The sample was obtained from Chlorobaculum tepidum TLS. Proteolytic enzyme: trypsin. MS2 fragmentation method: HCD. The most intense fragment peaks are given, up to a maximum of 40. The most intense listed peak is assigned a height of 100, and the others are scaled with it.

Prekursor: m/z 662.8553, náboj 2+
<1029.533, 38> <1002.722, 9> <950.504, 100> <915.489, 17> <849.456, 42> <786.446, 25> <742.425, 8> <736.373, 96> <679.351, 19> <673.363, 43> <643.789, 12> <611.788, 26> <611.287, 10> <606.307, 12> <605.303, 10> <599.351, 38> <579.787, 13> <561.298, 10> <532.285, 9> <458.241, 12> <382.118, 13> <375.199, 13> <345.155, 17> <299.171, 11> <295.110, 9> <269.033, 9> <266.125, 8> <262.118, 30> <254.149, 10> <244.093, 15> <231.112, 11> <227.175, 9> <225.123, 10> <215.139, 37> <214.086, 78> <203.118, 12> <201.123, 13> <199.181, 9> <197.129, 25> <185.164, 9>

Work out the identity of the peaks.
{"532.285": "y_5", "679.351": "y_6", "736.373": "y_7", "849.456": "y_8", "950.504": "y_9", "262.118": "b_3", "375.199": "b_4", "458.241": "b_5-H2O"}

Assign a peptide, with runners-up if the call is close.
GGFITIGFQGTAR, probability 0.99

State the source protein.
Uncharacterized protein (CT1012, Q8KDN3), residues 79 to 91.

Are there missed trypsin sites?
None were missed.